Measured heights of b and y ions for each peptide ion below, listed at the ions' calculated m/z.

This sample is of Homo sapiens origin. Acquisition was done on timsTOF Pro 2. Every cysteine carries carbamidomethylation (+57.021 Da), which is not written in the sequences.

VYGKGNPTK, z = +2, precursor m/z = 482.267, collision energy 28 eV
248.1605 14 y2
263.1390 11 b2
320.1605 13 b3
345.2133 26 y3
459.2562 7 y4
505.2769 6 b5
516.2776 25 y5
619.3198 6 b6
644.3726 31 y6
701.3940 100 y7
716.3726 7 b7
817.4203 6 b8
864.4574 40 y8

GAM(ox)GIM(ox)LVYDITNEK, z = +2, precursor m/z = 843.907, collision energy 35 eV
276.1013 67 b3
390.1983 73 y3
446.2068 62 b5
491.2460 95 y4
593.2422 89 b6
604.3301 66 y5
719.3570 77 y6
805.3947 98 b8
882.4203 66 y7
968.4580 41 b9
981.4888 56 y8
1083.4850 82 b10
1094.5729 76 y9
1241.6083 39 y10
1411.7137 100 y12

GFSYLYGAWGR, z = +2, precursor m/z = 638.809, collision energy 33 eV
232.1404 39 y2
292.1292 66 b3
418.2197 44 y3
455.1925 10 b4
489.2568 29 y4
546.2783 72 y5
568.2766 57 b5
709.3416 100 y6
731.3399 44 b6
788.3614 46 b7
822.4257 47 y7
859.3985 36 b8
985.4890 31 y8
1072.5211 32 y9